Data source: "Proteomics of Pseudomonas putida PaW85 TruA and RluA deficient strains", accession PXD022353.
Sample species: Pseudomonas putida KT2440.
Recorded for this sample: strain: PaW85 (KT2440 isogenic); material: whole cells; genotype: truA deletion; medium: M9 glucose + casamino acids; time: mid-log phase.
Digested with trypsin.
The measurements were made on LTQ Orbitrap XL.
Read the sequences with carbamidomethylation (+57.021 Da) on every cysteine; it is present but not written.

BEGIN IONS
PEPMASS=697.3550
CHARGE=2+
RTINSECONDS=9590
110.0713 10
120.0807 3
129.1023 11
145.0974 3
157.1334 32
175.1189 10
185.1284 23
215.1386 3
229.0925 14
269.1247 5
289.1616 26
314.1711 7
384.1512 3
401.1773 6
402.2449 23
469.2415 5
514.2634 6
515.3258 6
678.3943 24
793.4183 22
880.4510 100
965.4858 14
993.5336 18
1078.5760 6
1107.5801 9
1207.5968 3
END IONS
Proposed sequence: ATNNLSDYILGGR - secure
Modified residues: none
Precursor error: -3.1 ppm
Share of listed intensity explained: 70%
Organism: Pseudomonas putida
Order not fixed by the main ion series: A1-N3
Fragment matches:
880.4510  y8
289.1616  y3
678.3943  y6
402.2449  y4
793.4183  y7
993.5336  y9
229.0925  int. NN
175.1189  y1
1107.5801  y10
514.2634  b5
401.1773  b4
515.3258  y5
269.1247  b3-H2O
145.0974  a2
384.1512  b4-NH3